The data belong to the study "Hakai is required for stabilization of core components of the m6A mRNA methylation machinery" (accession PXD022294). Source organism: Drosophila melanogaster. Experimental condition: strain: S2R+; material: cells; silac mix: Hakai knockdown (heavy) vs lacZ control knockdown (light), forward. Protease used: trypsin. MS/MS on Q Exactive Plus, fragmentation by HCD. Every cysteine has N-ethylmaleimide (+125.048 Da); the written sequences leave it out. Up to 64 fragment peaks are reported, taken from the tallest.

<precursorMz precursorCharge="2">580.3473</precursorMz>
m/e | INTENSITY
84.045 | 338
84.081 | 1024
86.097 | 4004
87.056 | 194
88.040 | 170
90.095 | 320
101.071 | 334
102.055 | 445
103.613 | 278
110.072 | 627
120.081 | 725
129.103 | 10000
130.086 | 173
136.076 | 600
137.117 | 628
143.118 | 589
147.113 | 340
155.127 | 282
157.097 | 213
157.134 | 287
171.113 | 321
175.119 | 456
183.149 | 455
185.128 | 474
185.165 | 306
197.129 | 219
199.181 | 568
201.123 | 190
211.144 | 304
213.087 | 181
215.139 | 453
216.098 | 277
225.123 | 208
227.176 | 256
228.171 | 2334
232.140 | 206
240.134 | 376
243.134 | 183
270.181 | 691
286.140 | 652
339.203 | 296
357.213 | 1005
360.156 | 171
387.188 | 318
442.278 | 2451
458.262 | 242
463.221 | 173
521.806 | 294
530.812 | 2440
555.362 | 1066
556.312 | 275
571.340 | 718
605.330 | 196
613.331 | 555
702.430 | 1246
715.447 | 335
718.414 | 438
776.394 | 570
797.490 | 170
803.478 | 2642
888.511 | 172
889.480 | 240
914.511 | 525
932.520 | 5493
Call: VKETFLPIGR
Estimated confidence: secure
Modifications: none; Precursor error: +3.4 ppm; Intensity explained: 57%; Cleavages seen: 8 of 9; Protein match: Ethanolamine kinase (eas, P54352); Location: 343-352; Organism: Drosophila melanogaster; Neutral mass: 1158.680 Da
Annotated peaks: 84.045 -> E-H2O immonium; 84.081 -> K-NH3 immonium; 86.097 -> L/I immonium; 102.055 -> E immonium; 120.081 -> F immonium; 143.118 -> int. IG-CO; 171.113 -> int. IG; 175.119 -> y1; 211.144 -> b2-NH3; 228.171 -> b2; 232.140 -> y2; 339.203 -> b3-H2O; 357.213 -> b3; 442.278 -> y4; 458.262 -> b4; 521.806 -> y9-H2O^2; 530.812 -> y9^2; 555.362 -> y5; 571.340 -> precursor-H2O^2; 605.330 -> b5; 702.430 -> y6; 718.414 -> b6; 803.478 -> y7; 914.511 -> y8-H2O; 932.520 -> y8